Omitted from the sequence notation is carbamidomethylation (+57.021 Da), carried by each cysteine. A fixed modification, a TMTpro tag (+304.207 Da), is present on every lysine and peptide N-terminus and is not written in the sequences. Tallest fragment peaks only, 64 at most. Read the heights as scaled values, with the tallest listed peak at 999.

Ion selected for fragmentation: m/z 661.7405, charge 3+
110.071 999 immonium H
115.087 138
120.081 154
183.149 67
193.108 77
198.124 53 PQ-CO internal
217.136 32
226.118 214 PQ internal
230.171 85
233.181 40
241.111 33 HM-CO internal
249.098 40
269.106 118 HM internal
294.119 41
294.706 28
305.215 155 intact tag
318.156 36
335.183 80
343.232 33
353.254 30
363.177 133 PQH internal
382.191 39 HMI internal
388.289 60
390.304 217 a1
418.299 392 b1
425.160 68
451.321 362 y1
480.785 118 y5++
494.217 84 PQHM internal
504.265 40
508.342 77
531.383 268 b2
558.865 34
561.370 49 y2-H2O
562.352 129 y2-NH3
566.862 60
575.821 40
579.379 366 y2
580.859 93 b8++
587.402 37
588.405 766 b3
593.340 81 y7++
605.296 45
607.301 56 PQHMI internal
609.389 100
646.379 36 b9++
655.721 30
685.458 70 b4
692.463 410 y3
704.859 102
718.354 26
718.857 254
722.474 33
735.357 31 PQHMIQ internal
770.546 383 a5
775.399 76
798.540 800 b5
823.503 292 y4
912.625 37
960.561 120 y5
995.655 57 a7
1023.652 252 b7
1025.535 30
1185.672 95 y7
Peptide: ILGPIPQHMIQK - very strong, 99%
Modified residues: only the fixed ones; Mass error: +0.0 ppm; Share of listed intensity explained: 78%; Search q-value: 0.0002; Protein match: Dual specificity protein kinase CLK4 (CLK4, Q9HAZ1); Taxon: Homo sapiens

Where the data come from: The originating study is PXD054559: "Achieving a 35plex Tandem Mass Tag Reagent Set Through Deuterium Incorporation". Biological source: Homo sapiens. Conditions of this sample: material: cells. The proteins underwent trypsin digestion. Peptide fragmentation: HCD.